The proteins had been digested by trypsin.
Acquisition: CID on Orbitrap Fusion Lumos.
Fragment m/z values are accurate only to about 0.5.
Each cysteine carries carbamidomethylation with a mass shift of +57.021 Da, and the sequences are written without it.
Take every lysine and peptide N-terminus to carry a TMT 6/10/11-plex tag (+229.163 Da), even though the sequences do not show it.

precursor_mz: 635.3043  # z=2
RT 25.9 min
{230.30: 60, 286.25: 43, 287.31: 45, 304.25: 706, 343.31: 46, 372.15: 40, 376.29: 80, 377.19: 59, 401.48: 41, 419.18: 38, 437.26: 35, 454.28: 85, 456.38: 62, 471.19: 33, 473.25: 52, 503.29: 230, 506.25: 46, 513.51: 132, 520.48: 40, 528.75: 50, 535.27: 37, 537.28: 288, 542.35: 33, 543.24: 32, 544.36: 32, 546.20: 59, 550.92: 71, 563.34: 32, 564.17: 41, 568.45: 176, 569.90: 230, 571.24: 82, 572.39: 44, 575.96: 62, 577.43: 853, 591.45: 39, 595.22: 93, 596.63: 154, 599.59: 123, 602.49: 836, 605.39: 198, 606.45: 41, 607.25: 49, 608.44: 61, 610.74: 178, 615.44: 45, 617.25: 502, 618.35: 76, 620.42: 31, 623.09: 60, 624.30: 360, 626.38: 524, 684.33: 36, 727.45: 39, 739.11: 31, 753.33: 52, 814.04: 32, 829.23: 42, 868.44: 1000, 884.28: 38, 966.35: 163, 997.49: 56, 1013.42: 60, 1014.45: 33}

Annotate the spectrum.
304.25 is y2 +ER | 419.18 is y3 +D | 343.31 is b1 +L | 456.38 is b2 +L | 684.33 is b4 +NN | 966.35 is b6 +S(+79.97)D | 829.23 is y7-H3PO4 | 753.33 is b5-H3PO4 | 868.44 is b6-H3PO4 | 997.49 is b7-H3PO4 | 542.35 is a3 | 626.38 is prec-H2O++

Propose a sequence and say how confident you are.
LLNNS(+79.97)DER
Probability correct: 0.99

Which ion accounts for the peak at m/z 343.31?
You are looking at b1 at m/z 343.31, which corresponds to the first residue (L), charge 1+.

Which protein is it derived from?
AT-rich interactive domain-containing protein 4B (ARID4B, Q4LE39), residues 908 to 915.

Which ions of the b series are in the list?
b1, b2, b4 and b6.

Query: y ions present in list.
y2 and y3.